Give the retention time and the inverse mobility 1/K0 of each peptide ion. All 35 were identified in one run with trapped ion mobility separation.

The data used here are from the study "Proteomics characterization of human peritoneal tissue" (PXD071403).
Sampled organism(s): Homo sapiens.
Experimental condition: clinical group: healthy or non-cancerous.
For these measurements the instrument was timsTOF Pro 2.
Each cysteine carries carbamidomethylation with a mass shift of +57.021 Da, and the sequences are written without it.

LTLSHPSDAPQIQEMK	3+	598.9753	16.5	0.783
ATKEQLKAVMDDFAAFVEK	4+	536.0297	34.2	0.778
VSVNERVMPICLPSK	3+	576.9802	21.8	0.834
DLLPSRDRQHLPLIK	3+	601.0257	17.8	0.846
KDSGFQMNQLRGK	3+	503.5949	9.0	0.775
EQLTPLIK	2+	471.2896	17.4	0.821
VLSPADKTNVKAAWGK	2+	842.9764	11.3	1.097
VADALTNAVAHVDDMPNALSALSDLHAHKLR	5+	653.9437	32.4	0.901
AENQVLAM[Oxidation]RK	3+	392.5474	4.8	0.690
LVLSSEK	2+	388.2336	7.5	0.725
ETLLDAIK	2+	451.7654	25.3	0.801
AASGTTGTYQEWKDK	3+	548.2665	8.6	0.792
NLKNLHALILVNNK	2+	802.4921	17.8	1.053
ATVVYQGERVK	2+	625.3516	6.8	0.919
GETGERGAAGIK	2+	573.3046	3.9	0.841
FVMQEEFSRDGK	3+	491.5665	15.1	0.750
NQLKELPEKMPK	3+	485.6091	10.0	0.746
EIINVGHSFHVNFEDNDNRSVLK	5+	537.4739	23.7	0.832
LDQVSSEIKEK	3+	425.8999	7.8	0.729
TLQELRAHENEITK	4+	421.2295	10.2	0.729
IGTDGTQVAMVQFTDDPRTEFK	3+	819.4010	28.0	0.909
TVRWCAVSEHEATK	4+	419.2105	8.5	0.726
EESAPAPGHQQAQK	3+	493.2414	3.7	0.807
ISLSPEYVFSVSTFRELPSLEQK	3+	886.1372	36.3	1.029
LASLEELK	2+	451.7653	16.4	0.786
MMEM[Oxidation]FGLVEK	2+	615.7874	22.2	0.902
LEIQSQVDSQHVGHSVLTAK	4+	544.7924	15.4	0.842
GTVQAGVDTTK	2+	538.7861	5.3	0.820
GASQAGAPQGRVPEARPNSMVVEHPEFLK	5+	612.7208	17.4	0.884
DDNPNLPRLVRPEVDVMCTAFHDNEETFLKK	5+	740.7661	32.7	0.919
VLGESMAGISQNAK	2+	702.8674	15.5	0.943
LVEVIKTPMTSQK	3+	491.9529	15.5	0.791
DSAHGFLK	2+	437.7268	7.8	0.768
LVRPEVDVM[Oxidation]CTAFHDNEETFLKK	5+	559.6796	21.0	0.829
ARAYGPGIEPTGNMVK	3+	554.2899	12.7	0.800